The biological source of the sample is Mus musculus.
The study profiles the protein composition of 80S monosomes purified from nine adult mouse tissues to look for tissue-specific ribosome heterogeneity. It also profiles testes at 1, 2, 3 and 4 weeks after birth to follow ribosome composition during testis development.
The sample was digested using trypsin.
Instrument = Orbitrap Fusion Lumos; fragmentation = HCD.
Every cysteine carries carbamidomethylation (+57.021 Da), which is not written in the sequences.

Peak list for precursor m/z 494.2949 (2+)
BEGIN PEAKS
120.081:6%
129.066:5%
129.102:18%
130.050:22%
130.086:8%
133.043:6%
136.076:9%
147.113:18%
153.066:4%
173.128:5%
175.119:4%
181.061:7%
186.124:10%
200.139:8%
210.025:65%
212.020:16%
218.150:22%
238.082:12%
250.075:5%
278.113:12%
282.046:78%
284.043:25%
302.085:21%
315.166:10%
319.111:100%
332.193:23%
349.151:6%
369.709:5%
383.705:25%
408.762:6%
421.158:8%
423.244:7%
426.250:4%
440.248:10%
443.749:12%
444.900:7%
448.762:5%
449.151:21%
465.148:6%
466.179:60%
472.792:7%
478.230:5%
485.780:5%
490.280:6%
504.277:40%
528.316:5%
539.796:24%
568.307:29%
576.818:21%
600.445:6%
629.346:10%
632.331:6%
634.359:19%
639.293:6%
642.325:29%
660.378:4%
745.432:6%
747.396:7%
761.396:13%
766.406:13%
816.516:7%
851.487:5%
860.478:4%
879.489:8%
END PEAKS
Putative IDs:
* [Carbamyl]-GASEIVLKK, probability 30%
* something else, probability 70%
Peak annotations: 129.102 [y1-H2O] | 130.086 [y1-NH3] | 147.113 [y1] | 408.762 [y7++] | 485.780 [precursor-NH3++] | 600.445 [y5] | 816.516 [y7]